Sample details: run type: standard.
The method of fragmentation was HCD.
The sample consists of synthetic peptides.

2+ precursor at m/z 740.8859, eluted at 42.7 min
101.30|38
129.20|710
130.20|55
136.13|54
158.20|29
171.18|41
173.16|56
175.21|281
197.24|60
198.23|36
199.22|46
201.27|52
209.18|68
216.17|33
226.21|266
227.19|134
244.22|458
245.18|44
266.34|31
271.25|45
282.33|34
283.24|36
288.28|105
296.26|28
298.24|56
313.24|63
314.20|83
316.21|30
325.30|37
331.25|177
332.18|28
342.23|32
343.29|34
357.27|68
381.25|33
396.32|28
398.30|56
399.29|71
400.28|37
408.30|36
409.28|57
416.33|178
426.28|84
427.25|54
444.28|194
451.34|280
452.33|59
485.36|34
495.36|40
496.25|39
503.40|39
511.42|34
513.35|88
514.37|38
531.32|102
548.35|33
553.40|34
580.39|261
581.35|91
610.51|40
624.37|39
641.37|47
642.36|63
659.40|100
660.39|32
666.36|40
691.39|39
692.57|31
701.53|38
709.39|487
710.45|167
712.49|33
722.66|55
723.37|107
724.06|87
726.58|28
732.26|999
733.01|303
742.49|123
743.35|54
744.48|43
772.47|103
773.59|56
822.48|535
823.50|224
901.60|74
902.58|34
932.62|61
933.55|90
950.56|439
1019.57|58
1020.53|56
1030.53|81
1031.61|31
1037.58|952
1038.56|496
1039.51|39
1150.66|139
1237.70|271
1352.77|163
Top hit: KDSLSQLEEYLR
Conf.: 60%
Next best: none
Annotation: no assignments